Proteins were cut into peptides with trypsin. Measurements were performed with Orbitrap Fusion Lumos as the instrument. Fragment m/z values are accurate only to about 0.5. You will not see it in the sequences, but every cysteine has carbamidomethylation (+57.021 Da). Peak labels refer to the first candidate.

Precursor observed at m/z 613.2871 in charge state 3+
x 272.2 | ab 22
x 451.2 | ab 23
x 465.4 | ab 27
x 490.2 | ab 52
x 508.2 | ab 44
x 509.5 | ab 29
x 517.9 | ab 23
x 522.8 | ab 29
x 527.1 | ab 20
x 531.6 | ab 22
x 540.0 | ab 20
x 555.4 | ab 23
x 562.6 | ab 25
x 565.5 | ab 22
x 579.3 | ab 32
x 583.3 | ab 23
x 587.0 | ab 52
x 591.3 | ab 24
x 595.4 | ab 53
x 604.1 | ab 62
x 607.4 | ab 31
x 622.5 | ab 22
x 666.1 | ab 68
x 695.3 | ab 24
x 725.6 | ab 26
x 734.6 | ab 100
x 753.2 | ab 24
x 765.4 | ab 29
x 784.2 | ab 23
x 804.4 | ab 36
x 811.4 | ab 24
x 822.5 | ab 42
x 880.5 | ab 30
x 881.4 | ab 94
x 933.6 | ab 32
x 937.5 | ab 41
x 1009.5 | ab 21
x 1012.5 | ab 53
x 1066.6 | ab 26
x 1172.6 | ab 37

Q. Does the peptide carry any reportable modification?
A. No modification to report.

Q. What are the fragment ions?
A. 451.2 -> y3, 695.3 -> y5, 881.4 -> y7, 1172.6 -> y10, 587.0 -> y10++, 622.5 -> y11++, 666.1 -> y12++, 734.6 -> y13++, 490.2 -> y13+++, 784.2 -> y14++, 272.2 -> b3, 595.4 -> b6, 555.4 -> b16+++, 508.2 -> b5 or b11++, 607.4 -> p-H2O+++

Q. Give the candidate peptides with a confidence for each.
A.
- TGLVHSAPGHGEEDFER (prob. 0.99)